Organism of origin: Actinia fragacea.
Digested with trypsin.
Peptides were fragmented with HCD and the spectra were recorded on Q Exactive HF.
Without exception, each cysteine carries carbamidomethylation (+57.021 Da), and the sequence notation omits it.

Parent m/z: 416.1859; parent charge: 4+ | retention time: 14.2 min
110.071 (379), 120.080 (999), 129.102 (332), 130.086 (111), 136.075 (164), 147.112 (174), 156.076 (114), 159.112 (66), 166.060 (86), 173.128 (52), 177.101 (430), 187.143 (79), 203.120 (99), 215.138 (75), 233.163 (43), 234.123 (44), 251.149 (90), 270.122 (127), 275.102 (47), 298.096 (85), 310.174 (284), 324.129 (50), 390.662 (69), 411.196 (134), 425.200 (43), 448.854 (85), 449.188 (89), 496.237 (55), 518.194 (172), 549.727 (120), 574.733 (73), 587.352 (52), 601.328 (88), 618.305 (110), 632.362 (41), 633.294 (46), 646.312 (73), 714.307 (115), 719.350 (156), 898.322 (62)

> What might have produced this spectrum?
{"GFIHCHNYHADYK": 0.99}

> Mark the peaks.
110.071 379 imm H
120.080 999 imm F
129.102 332 y(1)-H2O
130.086 111 y(1)-NH3
136.075 164 imm Y
147.112 174 y(1)
156.076 114 unassigned
159.112 66 unassigned
166.060 86 unassigned
173.128 52 unassigned
177.101 430 a(2)
187.143 79 unassigned
203.120 99 unassigned
215.138 75 unassigned
233.163 43 unassigned
234.123 44 unassigned
251.149 90 internal-IH
270.122 127 unassigned
275.102 47 unassigned
298.096 85 internal-HC
310.174 284 y(2)
324.129 50 internal-HAD
390.662 69 unassigned
411.196 134 unassigned
425.200 43 y(3)
448.854 85 y(10)³⁺
449.188 89 y(10)³⁺ isotope
496.237 55 y(4)
518.194 172 unassigned
549.727 120 unassigned
574.733 73 unassigned
587.352 52 unassigned
601.328 88 unassigned
618.305 110 unassigned
632.362 41 unassigned
633.294 46 y(5)
646.312 73 unassigned
714.307 115 unassigned
719.350 156 unassigned
898.322 62 unassigned

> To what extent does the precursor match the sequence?
Theoretical m/z 416.1874; mass error -3.6 ppm.

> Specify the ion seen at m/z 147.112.
The signal at m/z 147.112 is annotated y(1): the last residue (K), charge 1+.